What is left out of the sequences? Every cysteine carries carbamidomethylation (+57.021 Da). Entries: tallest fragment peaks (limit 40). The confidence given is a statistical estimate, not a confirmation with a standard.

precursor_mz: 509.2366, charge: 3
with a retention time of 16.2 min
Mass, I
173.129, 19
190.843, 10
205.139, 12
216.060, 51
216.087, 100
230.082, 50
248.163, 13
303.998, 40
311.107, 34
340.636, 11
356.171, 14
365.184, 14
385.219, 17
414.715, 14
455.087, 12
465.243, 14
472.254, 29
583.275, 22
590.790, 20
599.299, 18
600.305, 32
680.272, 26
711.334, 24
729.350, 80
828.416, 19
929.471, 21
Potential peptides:
1. YM(ox)QSATVEQSHTK 0.99
Error: +0.1 ppm
Protein match: Semaphorin-4D (SEMA4D, A0A3Q1LQU8)
Location: 342-354
Organism: Bos taurus
Peak annotations:
- y6, 729.350
- b2, 311.107
- y5, 600.305
- y4, 472.254
- b6-H2O, 680.272
- y6-H2O, 711.334
- y5-NH3, 583.275
- y8, 929.471
- y7, 828.416
- y11-H2O²⁺, 599.299
- y3, 385.219
- y6²⁺, 365.184
- y6-H2O²⁺, 356.171
- y7²⁺, 414.715
- y8²⁺, 465.243
- y2, 248.163

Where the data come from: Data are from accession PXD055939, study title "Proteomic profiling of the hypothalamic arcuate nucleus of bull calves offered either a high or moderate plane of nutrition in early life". Origin (species): Bos taurus. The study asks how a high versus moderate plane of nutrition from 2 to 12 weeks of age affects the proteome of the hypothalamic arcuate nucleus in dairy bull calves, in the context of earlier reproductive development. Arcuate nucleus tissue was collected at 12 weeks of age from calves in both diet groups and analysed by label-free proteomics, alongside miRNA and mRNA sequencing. Conditions of this sample: material: hypothalamic arcuate nucleus. Digestion protease: trypsin. Acquisition: HCD on Q Exactive HF.